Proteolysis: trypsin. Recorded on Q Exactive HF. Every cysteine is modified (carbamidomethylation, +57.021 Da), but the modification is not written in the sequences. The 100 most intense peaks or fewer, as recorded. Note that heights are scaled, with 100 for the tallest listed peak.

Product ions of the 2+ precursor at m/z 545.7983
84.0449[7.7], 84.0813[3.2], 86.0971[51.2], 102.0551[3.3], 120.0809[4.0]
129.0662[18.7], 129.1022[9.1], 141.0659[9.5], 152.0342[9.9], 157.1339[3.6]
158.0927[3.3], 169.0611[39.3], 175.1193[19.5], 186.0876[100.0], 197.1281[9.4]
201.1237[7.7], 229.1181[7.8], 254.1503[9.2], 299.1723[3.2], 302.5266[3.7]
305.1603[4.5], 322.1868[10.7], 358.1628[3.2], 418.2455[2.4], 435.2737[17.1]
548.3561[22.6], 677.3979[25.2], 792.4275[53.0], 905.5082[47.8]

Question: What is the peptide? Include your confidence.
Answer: GQIDEIIFR, 99%

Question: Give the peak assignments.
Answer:
Imm-E-H2O 84.0449
Imm-L/I 86.0971
Imm-E 102.0551
Imm-F 120.0809
a2 158.0927
b2-NH3 169.0611
y1 175.1193
b2 186.0876
int ID-CO 201.1237
int ID 229.1181
b3 299.1723
y2-NH3 305.1603
y2 322.1868
int IDE 358.1628
y3-NH3 418.2455
y3 435.2737
y4 548.3561
y5 677.3979
y6 792.4275
y7 905.5082